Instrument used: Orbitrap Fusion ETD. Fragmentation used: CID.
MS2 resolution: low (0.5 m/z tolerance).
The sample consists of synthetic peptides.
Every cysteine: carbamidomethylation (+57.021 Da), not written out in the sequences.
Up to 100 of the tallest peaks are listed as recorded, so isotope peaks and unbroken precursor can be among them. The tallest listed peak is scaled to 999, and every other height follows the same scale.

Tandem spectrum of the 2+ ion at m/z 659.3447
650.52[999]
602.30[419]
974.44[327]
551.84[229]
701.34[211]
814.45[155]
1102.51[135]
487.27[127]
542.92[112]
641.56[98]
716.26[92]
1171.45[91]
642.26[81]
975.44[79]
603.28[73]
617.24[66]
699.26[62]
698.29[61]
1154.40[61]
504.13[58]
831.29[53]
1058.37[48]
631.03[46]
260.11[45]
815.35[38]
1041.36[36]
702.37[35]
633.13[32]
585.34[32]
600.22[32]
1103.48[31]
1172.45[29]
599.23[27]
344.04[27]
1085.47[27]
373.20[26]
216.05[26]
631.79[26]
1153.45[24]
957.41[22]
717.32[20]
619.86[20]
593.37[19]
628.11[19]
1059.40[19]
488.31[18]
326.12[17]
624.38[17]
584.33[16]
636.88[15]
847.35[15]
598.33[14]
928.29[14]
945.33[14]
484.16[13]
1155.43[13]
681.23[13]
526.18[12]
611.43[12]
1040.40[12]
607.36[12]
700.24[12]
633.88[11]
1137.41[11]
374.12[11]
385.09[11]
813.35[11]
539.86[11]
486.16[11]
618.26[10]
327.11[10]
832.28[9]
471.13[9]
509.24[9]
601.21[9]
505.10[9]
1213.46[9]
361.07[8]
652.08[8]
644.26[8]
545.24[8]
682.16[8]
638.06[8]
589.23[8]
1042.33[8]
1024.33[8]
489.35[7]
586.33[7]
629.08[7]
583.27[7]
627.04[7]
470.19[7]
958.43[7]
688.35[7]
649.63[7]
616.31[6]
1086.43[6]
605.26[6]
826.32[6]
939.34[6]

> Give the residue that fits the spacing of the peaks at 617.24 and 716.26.
With a residue mass of 99.07, valine (V) matches the gap of 99.02.

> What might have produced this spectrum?
NTQCLVDNLLK (0.99)

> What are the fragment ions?
y2 +LK at 260.11, y3 +L at 373.20, y4 +N at 487.27, y5 +D at 602.30, y6 +V at 701.34, y7 +L at 814.45, y8 +C at 974.44, y9 +Q at 1102.51, y9(2+) at 551.84, b2 +NT at 216.05, b3 +Q at 344.04, b4 +C at 504.13, b5 +L at 617.24, b6 +V at 716.26, b7 +D at 831.29, b9 +NL at 1058.37, b10 +L at 1171.45, y5-NH3 at 585.34, y8-NH3 at 957.41, y9-NH3 at 1085.47, y9-H2O(2+) at 542.92, b5-H2O at 599.23, b5-NH3 at 600.22, b6-H2O at 698.29, b6-NH3 at 699.26, b9-NH3 at 1041.36, b10-H2O at 1153.45, b10-NH3 at 1154.40, prec-H2O(2+) at 650.52, y4 M+1 at 488.31, b4 M+1 at 505.10, y5-NH3 M+1 at 586.33, b5-NH3 M+1 at 601.21, y5 M+1 at 603.28, b5 M+1 at 618.26, b6-NH3 M+1 at 700.24, y6 M+1 at 702.37, b6 M+1 at 717.32, y7 M+1 at 815.35, b7 M+1 at 832.28, y8-NH3 M+1 at 958.43, y8 M+1 at 975.44, b9-NH3 M+1 at 1042.33, b9 M+1 at 1059.40, y9-NH3 M+1 at 1086.43, y9 M+1 at 1103.48, b10-NH3 M+1 at 1155.43, b10 M+1 at 1172.45

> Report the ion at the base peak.
The signal at m/z 650.52 corresponds to prec-H2O(2+), namely the whole peptide after loss of water.

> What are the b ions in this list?
b2, b3, b4, b5, b6, b7, b9 and b10.

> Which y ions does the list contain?
y2, y3, y4, y5, y6, y7, y8 and y9.

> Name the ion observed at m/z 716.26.
Identity of m/z 716.26: b6 - the first 6 residues (NTQCLV), charge 1+.